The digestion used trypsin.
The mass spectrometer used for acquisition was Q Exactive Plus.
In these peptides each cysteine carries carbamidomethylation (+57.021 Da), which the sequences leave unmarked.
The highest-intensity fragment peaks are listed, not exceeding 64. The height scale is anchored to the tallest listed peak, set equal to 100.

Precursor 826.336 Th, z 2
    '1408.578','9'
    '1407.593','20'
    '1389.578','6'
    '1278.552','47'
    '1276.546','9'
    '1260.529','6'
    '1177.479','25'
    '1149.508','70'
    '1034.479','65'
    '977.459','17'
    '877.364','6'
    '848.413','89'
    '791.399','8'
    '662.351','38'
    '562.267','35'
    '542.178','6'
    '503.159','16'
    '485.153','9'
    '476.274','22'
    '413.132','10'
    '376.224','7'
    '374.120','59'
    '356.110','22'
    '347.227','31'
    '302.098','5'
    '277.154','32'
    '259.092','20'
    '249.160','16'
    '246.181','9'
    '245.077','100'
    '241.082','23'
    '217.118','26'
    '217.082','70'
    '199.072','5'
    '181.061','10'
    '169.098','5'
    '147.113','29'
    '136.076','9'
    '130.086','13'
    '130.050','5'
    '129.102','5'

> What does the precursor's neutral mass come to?
1650.657 Da; that is (m/z − 1.00728) times 2.

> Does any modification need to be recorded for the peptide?
The answer is no.

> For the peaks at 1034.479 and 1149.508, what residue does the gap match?
The gap comes to 115.029. The residue that fits is aspartate (D), residue mass 115.027.

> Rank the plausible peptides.
DEEEDGEGEWETVK
Confidence: secure

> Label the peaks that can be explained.
y1-H2O at 129.102 | y1-NH3 at 130.086 | y1 at 147.113 | a2 at 217.082 | int(EE-H2O) at 241.082 | b2 at 245.077 | y2 at 246.181 | int(EE) at 259.092 | int(EDG) at 302.098 | y3 at 347.227 | b3-H2O at 356.110 | b3 at 374.120 | y4 at 476.274 | b4-H2O at 485.153 | b4 at 503.159 | y5 at 662.351 | y6 at 791.399 | y7 at 848.413 | y8 at 977.459 | y9 at 1034.479 | y10 at 1149.508 | y11-H2O at 1260.529 | y11 at 1278.552 | y12-H2O at 1389.578 | y12 at 1407.593
Another precursor seems to contribute: YLVVNADEGEPGTCK/2 at m/z 826.38, with b2 at 277.154 | b3 at 376.224 | y5 at 562.267 | y11 at 1177.479 | y12 at 1276.546